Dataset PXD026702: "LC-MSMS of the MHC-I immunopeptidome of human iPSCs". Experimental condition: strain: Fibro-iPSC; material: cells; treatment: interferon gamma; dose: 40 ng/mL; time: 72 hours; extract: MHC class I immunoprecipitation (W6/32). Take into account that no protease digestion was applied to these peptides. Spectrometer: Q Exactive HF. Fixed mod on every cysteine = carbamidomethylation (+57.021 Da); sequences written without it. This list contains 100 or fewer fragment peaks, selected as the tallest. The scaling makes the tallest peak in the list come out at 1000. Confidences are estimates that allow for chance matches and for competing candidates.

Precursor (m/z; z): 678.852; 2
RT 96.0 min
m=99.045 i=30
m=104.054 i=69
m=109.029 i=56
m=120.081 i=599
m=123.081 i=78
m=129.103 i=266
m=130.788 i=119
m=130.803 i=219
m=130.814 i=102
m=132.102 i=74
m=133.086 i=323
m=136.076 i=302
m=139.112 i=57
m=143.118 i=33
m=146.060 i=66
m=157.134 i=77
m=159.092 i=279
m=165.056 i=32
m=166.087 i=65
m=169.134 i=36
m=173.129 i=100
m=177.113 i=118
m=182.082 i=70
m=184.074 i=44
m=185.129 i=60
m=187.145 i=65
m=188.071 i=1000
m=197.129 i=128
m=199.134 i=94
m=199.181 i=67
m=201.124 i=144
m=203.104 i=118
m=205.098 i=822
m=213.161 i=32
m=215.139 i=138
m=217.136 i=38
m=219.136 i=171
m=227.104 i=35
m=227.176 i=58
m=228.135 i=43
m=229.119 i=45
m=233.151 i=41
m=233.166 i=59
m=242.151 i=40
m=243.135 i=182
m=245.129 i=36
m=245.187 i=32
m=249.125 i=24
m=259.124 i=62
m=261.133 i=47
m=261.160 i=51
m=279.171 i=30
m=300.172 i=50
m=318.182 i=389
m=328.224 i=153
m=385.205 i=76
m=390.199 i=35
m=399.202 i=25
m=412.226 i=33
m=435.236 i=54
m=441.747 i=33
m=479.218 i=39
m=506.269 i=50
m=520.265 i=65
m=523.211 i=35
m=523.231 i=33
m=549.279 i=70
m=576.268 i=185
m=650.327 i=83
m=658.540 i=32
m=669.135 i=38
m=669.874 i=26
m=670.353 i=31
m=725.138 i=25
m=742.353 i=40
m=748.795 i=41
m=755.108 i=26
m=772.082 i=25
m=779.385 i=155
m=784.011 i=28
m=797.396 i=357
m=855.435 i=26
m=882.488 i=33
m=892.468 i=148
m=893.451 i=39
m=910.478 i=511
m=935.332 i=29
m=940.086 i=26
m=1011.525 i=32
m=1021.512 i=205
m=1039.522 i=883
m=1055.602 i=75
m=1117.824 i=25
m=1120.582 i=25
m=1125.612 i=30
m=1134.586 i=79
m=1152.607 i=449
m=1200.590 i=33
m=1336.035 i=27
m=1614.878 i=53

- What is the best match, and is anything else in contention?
  SPLHNTFLELW (98%)

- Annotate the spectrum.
  1039.522 b9, 205.098 y1, 120.081 imm F, 910.478 b8, 1152.607 b10, 318.182 y2, 797.396 b7, 159.092 imm W, 1021.512 b9-H2O, 243.135 LE internal, 779.385 b7-H2O, 892.468 b8-H2O, 215.139 LE-CO internal, 650.327 b6, 549.279 b5, 520.265 b9(2+), 233.166 FL-CO internal, 435.236 b4, 261.160 FL internal, 300.172 y2-H2O, 893.451 b8-NH3, 390.199 b7-H2O(2+), 882.488 a8, 1011.525 a9, 399.202 b7(2+), 249.125 TF internal

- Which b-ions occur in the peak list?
  b4, b5, b6, b7, b8, b9 and b10.

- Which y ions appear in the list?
  y1 and y2.